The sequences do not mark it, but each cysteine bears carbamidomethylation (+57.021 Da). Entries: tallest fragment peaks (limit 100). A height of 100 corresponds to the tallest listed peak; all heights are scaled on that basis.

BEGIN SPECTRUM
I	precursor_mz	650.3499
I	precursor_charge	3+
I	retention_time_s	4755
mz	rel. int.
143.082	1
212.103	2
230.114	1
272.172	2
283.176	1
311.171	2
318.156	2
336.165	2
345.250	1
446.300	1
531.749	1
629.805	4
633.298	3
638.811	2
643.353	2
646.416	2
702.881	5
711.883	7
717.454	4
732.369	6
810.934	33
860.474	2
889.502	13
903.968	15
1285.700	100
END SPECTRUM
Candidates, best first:
1. [+43.0058]-VSVPTHPEAVGDASLTVVK | 0.85
2. another sequence or form | 0.15
Molecular formula: C85H141N23O29 | Monoisotopic mass: 1948.0266 Da | Error: +0.7 ppm | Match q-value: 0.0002 | Species: Homo sapiens | Order not shown by the fragments: P4-T5, P7-V10, G11-D12, S14-L15, V17-K19
Annotated peaks: 143.082 [b1], 212.103 [b2-H2O], 230.114 [b2], 311.171 [b3-H2O], 318.156 [int. PTH-H2O], 336.165 [int. PTH], 345.250 [y3], 446.300 [y4], 633.298 [int. PTHPEA], 643.353 [y13²⁺], 646.416 [y6], 702.881 [y14-H2O²⁺], 711.883 [y14²⁺], 717.454 [y7], 810.934 [y16²⁺], 860.474 [y17²⁺], 889.502 [y9], 1285.700 [y13]

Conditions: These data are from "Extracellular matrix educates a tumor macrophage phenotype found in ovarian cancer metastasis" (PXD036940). The sample analysed here came from Homo sapiens. The sample: clinical group: ovarian cancer metastasis; extract: ECM enrichment, urea solubilization, trypsin digest. Peptides were produced with trypsin as the protease. The mass spectrometer was Q Exactive.